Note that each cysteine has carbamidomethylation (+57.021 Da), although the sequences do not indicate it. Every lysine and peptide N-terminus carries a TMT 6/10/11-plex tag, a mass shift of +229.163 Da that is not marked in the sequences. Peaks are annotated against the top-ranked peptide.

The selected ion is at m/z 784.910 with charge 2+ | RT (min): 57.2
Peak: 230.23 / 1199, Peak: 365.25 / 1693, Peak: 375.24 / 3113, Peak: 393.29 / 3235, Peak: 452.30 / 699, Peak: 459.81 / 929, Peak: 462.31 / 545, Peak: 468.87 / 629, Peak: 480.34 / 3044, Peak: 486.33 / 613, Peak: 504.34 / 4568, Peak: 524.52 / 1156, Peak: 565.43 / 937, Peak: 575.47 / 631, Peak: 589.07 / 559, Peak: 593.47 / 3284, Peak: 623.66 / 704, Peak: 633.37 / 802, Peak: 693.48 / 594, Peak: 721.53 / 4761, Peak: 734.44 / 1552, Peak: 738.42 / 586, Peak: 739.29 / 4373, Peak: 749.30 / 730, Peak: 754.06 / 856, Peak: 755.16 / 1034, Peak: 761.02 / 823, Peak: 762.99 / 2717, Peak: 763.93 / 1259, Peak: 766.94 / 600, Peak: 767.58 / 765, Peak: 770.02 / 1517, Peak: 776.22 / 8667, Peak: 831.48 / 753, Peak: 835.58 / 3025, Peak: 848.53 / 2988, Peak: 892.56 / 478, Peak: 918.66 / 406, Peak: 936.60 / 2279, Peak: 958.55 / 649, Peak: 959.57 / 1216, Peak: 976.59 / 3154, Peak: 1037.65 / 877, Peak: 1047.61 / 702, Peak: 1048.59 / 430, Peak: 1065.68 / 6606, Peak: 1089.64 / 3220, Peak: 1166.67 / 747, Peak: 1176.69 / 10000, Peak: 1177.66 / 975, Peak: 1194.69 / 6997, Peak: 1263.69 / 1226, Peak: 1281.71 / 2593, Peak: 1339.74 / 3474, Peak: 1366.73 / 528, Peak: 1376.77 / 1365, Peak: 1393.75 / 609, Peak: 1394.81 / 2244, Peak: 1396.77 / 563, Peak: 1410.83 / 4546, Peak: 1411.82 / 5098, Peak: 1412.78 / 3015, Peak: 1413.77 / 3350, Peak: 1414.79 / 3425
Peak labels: 375.24 (y3 +SLR), 504.34 (y4 +E), 633.37 (y5 +E), 734.44 (y6 +T), 848.53 (y7 +N), 976.59 (y8 +Q), 1089.64 (y9 +L), 1176.69 (y10 +S), 589.07 (y10++), 393.29 (b1 +Y), 480.34 (b2 +S), 593.47 (b3 +L), 721.53 (b4 +Q), 835.58 (b5 +N), 936.60 (b6 +T), 1065.68 (b7 +E), 1194.69 (b8 +E), 1281.71 (b9 +S), 1394.81 (b10 +L), 486.33 (y4-H2O), 831.48 (y7-NH3), 958.55 (y8-H2O), 959.57 (y8-NH3), 462.31 (b2-H2O), 575.47 (b3-H2O), 918.66 (b6-H2O), 1047.61 (b7-H2O), 1263.69 (b9-H2O), 1376.77 (b10-H2O), 365.25 (a1), 452.30 (a2), 565.43 (a3), 693.48 (a4), 1037.65 (a7), 1166.67 (a8), 1366.73 (a10), 776.22 (precursor-H2O++)
Peptide matches:
1. YSLQNTEESLR: 0.99
Elemental formula: C64[13C]4H110N17[15N]O24
Matched intensity: 66%
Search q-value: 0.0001
Protein: Centromere protein M (CENPM, Q9NSP4)
Residues: 76-86
Protein's organism: Homo sapiens
Precursor neutral mass: 1567.805 Da

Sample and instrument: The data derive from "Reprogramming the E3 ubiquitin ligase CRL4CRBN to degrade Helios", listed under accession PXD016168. The sample under study is from Homo sapiens. Conditions of this sample: run type: fraction series; strain: Jurkat; material: cells; health: T-cell acute lymphoblastic leukemia cell line; time: 4 hours; tmt channels: vehicle (DMSO) x3, ALV1 1 µM, ALV2 1 µM; fraction: 17. Proteolytic enzyme: trypsin. For these measurements the instrument was Orbitrap Fusion Lumos and fragmentation was done by CID. Low-resolution MS/MS; allow 0.5 m/z on fragment masses.